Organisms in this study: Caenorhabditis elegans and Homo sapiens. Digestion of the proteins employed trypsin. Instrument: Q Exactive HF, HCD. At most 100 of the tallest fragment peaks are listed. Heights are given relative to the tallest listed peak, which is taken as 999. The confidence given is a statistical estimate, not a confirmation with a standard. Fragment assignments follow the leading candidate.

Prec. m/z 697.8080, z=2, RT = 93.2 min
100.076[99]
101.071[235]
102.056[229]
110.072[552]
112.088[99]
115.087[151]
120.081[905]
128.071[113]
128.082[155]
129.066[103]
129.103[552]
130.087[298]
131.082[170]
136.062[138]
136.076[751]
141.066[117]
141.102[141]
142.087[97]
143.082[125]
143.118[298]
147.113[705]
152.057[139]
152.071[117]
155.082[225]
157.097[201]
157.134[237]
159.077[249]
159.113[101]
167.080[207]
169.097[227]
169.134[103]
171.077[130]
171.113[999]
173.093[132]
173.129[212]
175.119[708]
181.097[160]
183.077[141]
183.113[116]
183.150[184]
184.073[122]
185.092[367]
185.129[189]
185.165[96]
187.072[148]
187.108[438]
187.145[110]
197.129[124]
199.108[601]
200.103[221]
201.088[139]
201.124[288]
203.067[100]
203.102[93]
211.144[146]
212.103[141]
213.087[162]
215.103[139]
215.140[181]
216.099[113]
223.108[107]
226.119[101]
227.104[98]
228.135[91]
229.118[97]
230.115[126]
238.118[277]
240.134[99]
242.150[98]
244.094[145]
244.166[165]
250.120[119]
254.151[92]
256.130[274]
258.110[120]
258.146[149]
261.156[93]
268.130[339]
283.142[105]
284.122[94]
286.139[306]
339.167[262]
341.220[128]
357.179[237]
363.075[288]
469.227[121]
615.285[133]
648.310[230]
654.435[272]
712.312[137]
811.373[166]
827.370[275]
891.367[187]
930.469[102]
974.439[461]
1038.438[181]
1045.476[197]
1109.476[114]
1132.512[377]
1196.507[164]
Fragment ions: 175.119 -> y1, 891.367 -> y6, 1038.438 -> y7, 1109.476 -> y8, 1196.507 -> y9, 199.108 -> b2, 286.139 -> b3, 357.179 -> b4, 181.097 -> b2-H2O, 268.130 -> b3-H2O, 339.167 -> b4-H2O, 171.113 -> a2, 258.146 -> a3, 238.118 -> int. PSA-H2O, 256.130 -> int. PSA, 102.056 -> imm E, 112.088 -> imm R-NH3, 120.081 -> imm F, 136.076 -> imm Y
Candidates: {"TPSAFYNEFM[+31.9898]R": "good, 85%", "anything else": "speculative, 15%"}
Mods: dioxidation on M10
Calculated monoisotopic mass: 1393.5973 Da
Mass error: +3.0 ppm
Protein match: Putative ATP synthase subunit f, mitochondrial (R53.4, Q22021)
Residues: 92-102
Taxon: Caenorhabditis elegans